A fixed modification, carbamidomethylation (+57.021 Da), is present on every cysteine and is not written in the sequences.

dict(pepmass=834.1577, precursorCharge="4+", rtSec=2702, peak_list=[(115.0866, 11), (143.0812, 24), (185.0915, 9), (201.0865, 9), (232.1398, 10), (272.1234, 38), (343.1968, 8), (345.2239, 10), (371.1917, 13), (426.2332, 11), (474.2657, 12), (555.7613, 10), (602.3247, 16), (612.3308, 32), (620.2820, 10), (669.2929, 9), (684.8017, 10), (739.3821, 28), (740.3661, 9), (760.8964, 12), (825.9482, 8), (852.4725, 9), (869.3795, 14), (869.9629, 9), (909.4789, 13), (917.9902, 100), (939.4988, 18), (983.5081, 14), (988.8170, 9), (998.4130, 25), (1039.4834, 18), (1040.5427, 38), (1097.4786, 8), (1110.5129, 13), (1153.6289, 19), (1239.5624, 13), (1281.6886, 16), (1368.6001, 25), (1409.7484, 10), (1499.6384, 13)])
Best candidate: (+42.01)-AAEVPREDSNAGEMPSLQQQITSLHQELGR, 99%
PTMs: acetylation on the N-terminus
Theoretical neutral mass: 3332.6055 Da
Share of listed intensity explained: 71%
Cleavages seen: 16 of 29
Stretches of unproven order: A1-A2, E3-G12, P15-S16, L17-Q18, G29-R30
Peak annotations: 185.0915 is b2; 201.0865 is internal AE; 232.1398 is y2; 343.1968 is internal QIT; 345.2239 is y3; 371.1917 is internal QEL; 426.2332 is internal PSLQ; 474.2657 is y4; 602.3247 is y5; 612.3308 is y16+++; 620.2820 is b12++; 684.8017 is b13++; 739.3821 is y6; 760.8964 is y13-NH3++; 825.9482 is y14++; 852.4725 is y7; 909.4789 is y16-NH3++; 917.9902 is y16++; 939.4988 is y8; 983.5081 is y17++; 1040.5427 is y9; 1153.6289 is y10; 1239.5624 is b12; 1281.6886 is y11; 1368.6001 is b13; 1409.7484 is y12; 1499.6384 is b14

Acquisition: Taxonomy: Homo sapiens. Fragmentation: HCD.